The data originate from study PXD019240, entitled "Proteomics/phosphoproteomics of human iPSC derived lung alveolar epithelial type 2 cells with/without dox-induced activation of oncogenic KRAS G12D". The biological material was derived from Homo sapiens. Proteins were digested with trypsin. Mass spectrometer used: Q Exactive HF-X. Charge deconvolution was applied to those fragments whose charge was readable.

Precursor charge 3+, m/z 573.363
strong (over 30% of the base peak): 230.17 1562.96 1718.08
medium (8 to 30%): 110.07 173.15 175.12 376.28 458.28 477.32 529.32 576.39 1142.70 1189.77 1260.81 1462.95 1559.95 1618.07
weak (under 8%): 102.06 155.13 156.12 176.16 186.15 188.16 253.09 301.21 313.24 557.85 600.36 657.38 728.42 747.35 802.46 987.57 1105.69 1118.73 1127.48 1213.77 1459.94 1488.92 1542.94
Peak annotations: 230.17 (tag ion); 1718.08 (p); 458.28 (b1); 477.32 (y2); 376.28 (y1); 1142.70 (b7); 576.39 (y3); 1260.81 (y9); 529.32 (b2); 1189.77 (y8); 1118.73 (y7); 657.38 (b4); 600.36 (b3); 728.42 (b5)
Candidates: {"(tmt)-K(succ)AAGAGK(tmt)VTK(tmt)": "fairly confident"}
Chemical formula: C68[13C]12H139N16[15N]3O21
Theoretical neutral mass: 1717.0707 Da
Explained intensity: 50%
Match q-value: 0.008
Neutral mass: 1717.067 Da